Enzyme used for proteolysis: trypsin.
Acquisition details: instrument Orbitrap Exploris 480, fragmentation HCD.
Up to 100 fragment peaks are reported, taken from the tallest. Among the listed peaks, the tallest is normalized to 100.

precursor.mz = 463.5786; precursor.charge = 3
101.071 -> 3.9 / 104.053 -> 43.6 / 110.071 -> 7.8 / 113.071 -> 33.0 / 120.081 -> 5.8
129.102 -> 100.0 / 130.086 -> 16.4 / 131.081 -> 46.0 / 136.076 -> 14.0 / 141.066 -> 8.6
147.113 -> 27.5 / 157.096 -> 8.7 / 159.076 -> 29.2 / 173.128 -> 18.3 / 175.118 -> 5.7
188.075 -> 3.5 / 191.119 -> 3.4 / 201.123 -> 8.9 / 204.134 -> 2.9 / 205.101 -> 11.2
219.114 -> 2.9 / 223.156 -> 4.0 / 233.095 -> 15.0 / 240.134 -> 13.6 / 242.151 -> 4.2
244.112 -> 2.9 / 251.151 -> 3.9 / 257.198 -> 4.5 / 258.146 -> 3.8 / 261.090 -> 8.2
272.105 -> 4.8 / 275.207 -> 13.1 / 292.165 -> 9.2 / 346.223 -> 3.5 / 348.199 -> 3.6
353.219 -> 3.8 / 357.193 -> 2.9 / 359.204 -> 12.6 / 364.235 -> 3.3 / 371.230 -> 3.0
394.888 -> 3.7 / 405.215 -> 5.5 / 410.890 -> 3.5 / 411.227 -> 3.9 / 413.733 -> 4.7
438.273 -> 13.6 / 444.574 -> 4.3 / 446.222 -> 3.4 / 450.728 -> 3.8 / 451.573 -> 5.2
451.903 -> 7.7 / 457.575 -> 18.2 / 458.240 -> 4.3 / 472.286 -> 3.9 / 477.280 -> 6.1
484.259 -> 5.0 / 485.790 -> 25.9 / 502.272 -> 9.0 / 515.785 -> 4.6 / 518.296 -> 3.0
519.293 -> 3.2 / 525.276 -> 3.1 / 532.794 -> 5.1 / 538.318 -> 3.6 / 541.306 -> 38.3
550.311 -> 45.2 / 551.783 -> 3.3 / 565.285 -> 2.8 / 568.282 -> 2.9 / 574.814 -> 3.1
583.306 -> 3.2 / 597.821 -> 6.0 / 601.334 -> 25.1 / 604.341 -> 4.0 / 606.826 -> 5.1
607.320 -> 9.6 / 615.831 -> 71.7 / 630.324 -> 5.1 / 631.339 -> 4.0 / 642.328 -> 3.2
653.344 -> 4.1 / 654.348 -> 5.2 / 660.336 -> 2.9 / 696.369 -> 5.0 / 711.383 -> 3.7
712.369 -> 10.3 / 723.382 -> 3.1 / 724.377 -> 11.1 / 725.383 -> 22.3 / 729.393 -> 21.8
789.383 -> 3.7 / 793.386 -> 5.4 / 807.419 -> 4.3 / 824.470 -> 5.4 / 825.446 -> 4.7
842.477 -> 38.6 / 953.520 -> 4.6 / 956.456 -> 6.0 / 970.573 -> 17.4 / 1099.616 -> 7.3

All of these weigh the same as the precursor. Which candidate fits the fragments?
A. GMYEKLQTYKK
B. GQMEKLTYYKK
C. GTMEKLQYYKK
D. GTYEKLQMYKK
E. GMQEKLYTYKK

Result: C, GTMEKLQYYKK. A count of matched b and y ions gives 3 for A, 5 for B, 13 for C, 5 for D and 4 for E.

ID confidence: 99%
Fragment matches: Q immonium = 101.071 | M immonium = 104.053 | y1-H2O = 129.102 | y1-NH3 = 130.086 | a2 = 131.081 | Y immonium = 136.076 | b2-H2O = 141.066 | y1 = 147.113 | b2 = 159.076 | internal TM-CO = 205.101 | internal TM = 233.095 | internal EK-H2O = 240.134 | internal LQ = 242.151 | y2-H2O = 257.198 | internal EK = 258.146 | internal ME = 261.090 | b3-H2O = 272.105 | y2 = 275.207 | internal YK = 292.165 | internal EKL-H2O = 353.219 | internal EKL = 371.230 | internal LQY = 405.215 | y9 3+ = 410.890 | y9 3+ isotope = 411.227 | y3 = 438.273 | y10 3+ = 444.574 | prec-H2O 3+ = 457.575 | y7-NH3 2+ = 477.280 | y7 2+ = 485.790 | internal MEKL = 502.272 | y8-H2O 2+ = 541.306 | y8 2+ = 550.311 | y4 = 601.334 | y9-H2O 2+ = 606.826 | y9-NH3 2+ = 607.320 | y9 2+ = 615.831 | b6-H2O = 642.328 | b6 = 660.336 | y5-NH3 = 712.369 | y5 = 729.393 | y6-NH3 = 825.446 | y6 = 842.477 | y7 = 970.573 | y8 = 1099.616